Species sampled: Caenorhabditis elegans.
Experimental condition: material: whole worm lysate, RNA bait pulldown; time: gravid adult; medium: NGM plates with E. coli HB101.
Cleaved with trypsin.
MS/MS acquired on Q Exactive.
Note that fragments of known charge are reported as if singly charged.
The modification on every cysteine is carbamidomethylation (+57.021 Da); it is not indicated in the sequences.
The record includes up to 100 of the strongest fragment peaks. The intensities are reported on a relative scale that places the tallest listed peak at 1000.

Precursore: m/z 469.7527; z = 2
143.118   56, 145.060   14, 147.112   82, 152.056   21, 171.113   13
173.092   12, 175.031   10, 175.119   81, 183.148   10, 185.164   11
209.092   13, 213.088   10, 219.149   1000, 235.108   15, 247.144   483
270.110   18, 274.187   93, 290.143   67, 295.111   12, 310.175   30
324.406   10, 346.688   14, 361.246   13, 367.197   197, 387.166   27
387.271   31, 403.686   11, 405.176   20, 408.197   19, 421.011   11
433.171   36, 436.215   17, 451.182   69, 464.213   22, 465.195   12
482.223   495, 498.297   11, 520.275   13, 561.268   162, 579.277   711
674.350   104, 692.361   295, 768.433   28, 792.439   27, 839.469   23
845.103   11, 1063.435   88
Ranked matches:
1. FVLPN[+0.9840]GYK: 99%
Mods: deamidation on N5
Chemical formula: C46H67N9O12
Precursor mass error: -0.1 ppm
Share of listed intensity explained: 77%
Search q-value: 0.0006
Protein match: 60S ribosomal protein L32 (rpl-32, Q22716)
Taxon: Caenorhabditis elegans
Order not shown by the fragments: F1-V2
Peaks accounted for: 219.149 [a(2)] | 579.277 [y(5)] | 482.223 [y(4)] | 247.144 [b(2)] | 692.361 [y(6)] | 367.197 [y(3)] | 147.112 [y(1)] | 290.143 [y(5)^2] | 433.171 [internal PN[+0.9840]GY] | 310.175 [y(2)] | 464.213 [y(4)-H2O] | 270.110 [internal PN[+0.9840]G] | 346.688 [y(6)^2] | 465.195 [y(4)-NH3] | 213.088 [internal PN[+0.9840]]